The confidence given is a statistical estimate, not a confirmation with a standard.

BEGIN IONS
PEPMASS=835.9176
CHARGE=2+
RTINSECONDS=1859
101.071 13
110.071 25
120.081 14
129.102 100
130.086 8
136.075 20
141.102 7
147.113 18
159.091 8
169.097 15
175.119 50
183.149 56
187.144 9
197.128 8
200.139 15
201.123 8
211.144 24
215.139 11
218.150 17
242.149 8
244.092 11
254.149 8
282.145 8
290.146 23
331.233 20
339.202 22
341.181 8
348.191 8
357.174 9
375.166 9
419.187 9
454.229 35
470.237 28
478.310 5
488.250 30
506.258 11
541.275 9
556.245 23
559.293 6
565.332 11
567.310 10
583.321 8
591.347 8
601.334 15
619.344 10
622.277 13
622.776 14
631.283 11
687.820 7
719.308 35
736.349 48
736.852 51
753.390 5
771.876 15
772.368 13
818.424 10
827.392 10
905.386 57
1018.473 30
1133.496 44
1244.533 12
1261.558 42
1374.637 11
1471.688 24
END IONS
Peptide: KAPIQDIWYHEDR - 99%
Mods: none
Elemental formula: C76H111N21O22
Precursor error: -0.4 ppm
Protein's organism: Homo sapiens
Observed mass: 1669.821 Da
Residues the ladder does not order: none
Fragment assignments: 101.071 = immonium Q, 110.071 = immonium H, 136.075 = immonium Y, 141.102 = int(AP-CO), 159.091 = immonium W, 169.097 = int(AP), 175.119 = y1, 183.149 = int(PI-CO), 200.139 = b2, 211.144 = int(PI), 242.149 = int(IQ), 244.092 = int(QD), 290.146 = y2, 339.202 = int(PIQ), 357.174 = int(IQD), 419.187 = y3, 454.229 = int(PIQD), 556.245 = y4, 567.310 = int(PIQDI), 622.277 = y9-H2O(2+), 622.776 = y9-H2O(2+)+i, 631.283 = y9(2+), 687.820 = y10(2+), 719.308 = y5, 736.349 = y11(2+), 736.852 = y11(2+)+i, 753.390 = int(PIQDIW), 771.876 = y12(2+), 905.386 = y6, 1018.473 = y7, 1133.496 = y8, 1244.533 = y9-NH3, 1261.558 = y9, 1374.637 = y10, 1471.688 = y11

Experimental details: The sample was sourced from Homo sapiens. Sample conditions: run type: fraction series; strain: MHCC97H; material: cells; health: hepatocellular carcinoma; method: Q Exactive, data-dependent LC-MS/MS. The data were collected using HCD fragmentation.